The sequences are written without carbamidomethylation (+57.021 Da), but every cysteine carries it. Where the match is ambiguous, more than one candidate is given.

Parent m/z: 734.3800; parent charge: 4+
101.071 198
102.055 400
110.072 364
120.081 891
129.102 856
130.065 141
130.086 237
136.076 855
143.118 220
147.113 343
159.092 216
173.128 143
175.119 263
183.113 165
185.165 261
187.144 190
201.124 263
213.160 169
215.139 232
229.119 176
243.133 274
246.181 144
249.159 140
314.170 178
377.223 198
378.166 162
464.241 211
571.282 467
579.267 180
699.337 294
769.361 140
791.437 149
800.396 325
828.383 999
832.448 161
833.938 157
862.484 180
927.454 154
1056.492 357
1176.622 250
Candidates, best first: {"LRGEDQEVELVVDYISKEVNEIMVK": "90%"}
Mods: none; Molecular formula: C128H212N32O44S; Theoretical neutral mass: 2933.5056 Da; Precursor mass error: -5.0 ppm; Source protein: Mitochondrial 10-formyltetrahydrofolate dehydrogenase (ALDH1L2, Q3SY69); Location: 416-440; Organism: Homo sapiens; Stretches of unproven order: L1-D5, L10-V11, V12-I15, S16-E18, V19-I22
Assigned peaks: 828.383 b7 | 129.102 y1-18 | 136.076 immonium Y | 571.282 b5 | 102.055 immonium E | 1056.492 b9 | 147.113 y1 | 699.337 b6 | 1176.622 y10 | 130.086 y1-17 | 377.223 y3 | 101.071 immonium Q | 314.170 internal VVD | 378.166 internal VDY | 832.448 y7 | 833.938 y14^2 | 927.454 b8 | 246.181 y2

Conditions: Source species: Homo sapiens. Digest: trypsin. Fragmented by HCD.